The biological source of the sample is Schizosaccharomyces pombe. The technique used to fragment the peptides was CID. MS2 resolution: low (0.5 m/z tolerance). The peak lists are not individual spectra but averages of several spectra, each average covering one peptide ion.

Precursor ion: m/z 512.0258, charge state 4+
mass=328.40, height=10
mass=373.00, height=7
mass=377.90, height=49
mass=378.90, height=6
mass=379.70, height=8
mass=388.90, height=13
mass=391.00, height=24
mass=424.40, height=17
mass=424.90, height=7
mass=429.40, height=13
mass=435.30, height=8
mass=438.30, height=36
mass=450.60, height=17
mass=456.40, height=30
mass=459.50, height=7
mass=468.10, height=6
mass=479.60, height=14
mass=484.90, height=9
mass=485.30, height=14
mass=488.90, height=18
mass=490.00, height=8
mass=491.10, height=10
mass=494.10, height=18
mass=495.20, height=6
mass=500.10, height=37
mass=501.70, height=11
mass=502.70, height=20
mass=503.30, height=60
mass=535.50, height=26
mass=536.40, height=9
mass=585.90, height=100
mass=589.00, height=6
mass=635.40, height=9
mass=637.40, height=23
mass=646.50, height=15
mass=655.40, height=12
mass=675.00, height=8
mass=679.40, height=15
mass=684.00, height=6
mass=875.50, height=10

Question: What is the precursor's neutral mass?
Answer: Using (m/z − 1.00728) × 4, the mass is 2044.074 Da.

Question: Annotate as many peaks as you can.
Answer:
m/z 585.90: y10++
m/z 377.90: y6++
m/z 500.10: y8++
m/z 438.30: b8++
m/z 456.40: y12+++
m/z 535.50: y9++
m/z 391.00: y10+++
m/z 637.40: y5-H2O or b12-H2O++
m/z 488.90: b9++
m/z 646.50: b12++
m/z 679.40: b6
m/z 388.90: b7++
m/z 655.40: y5
m/z 875.50: b8
m/z 328.40: y5++
m/z 635.40: y11++
m/z 435.30: y7++
m/z 684.00: y12++
m/z 589.00: b11++

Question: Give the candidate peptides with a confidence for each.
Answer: LDHILSPVTAEDVPFHVR, very high

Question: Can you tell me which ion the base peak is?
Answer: The identity of the m/z 585.90 peak is y10++: the last 10 residues (TAEDVPFHVR), charge 2+.

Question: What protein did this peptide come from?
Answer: Ubiquitin carboxyl-terminal hydrolase 15 (ubp15, Q9UTT1), residues 548 to 565.